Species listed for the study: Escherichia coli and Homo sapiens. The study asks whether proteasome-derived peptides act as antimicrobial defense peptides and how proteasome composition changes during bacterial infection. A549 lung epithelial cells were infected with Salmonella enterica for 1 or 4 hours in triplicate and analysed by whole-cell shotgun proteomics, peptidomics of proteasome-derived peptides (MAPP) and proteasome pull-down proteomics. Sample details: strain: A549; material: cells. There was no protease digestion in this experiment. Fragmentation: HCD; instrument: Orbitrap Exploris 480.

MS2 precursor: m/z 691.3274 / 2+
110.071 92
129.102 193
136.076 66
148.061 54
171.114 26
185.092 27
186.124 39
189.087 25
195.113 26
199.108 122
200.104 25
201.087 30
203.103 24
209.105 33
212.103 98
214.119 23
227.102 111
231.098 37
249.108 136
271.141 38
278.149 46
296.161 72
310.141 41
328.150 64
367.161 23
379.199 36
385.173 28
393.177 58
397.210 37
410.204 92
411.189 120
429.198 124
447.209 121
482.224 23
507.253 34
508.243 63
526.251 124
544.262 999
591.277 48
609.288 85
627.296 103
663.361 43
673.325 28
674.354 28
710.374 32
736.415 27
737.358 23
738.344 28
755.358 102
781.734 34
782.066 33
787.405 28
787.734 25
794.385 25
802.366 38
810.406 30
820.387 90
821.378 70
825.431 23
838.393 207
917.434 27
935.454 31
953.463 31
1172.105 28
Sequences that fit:
- PETTPTPNPPTTE, probability 0.99
PTMs: none | Formula: C59H92N14O24 | Theoretical neutral mass: 1380.6409 Da | Backbone bonds with an ion: 9 of 12 | Protein match: Eukaryotic translation initiation factor 4E (EIF4E, P06730) | Protein's organism: Homo sapiens | Precursor neutral mass: 1380.640 Da | Order not fixed by the main ion series: P1-E2, P7-N8, P10-T11
Matched peaks:
* 148.061 = y1
* 185.092 = internal-TT-H2O
* 195.113 = internal-PP
* 199.108 = a2
* 203.103 = internal-TT
* 212.103 = internal-PN
* 227.102 = b2
* 231.098 = y2-H2O
* 249.108 = y2
* 278.149 = internal-PTP-H2O
* 296.161 = internal-PTP
* 310.141 = b3-H2O
* 328.150 = b3
* 397.210 = internal-TPTP
* 410.204 = internal-PTPN
* 411.189 = b4-H2O
* 429.198 = b4
* 447.209 = y4
* 507.253 = internal-PTPNP
* 508.243 = b5-H2O
* 526.251 = b5
* 544.262 = y5
* 609.288 = b6-H2O
* 627.296 = b6
* 755.358 = y7
* 810.406 = a8
* 820.387 = b8-H2O
* 838.393 = b8
* 917.434 = b9-H2O
* 935.454 = b9
* 953.463 = y9